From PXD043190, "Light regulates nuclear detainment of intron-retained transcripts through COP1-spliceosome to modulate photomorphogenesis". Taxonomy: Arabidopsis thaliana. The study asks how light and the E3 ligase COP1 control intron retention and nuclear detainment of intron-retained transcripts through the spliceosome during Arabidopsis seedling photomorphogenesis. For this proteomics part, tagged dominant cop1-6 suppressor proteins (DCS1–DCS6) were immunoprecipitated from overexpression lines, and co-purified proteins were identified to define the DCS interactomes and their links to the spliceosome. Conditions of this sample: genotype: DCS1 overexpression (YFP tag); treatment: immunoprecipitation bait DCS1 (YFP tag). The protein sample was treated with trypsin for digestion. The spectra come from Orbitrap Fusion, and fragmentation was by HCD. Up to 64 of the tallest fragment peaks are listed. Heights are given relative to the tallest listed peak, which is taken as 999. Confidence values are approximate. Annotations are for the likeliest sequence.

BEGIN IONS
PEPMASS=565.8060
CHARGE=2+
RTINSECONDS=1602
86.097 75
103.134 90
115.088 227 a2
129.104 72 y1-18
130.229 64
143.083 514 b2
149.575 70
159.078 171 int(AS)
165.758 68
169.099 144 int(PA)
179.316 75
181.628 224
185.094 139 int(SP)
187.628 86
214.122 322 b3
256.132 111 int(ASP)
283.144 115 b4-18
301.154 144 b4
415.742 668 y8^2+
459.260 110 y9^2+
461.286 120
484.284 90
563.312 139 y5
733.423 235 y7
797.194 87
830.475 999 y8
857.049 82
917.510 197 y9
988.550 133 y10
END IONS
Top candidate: AAASPAVETSVK, probability 90%
Chemical formula: C48H83N13O18
Monoisotopic mass: 1129.5979 Da
Matched intensity: 80%
Backbone bonds with an ion: 5 of 11
Measured neutral mass: 1129.597 Da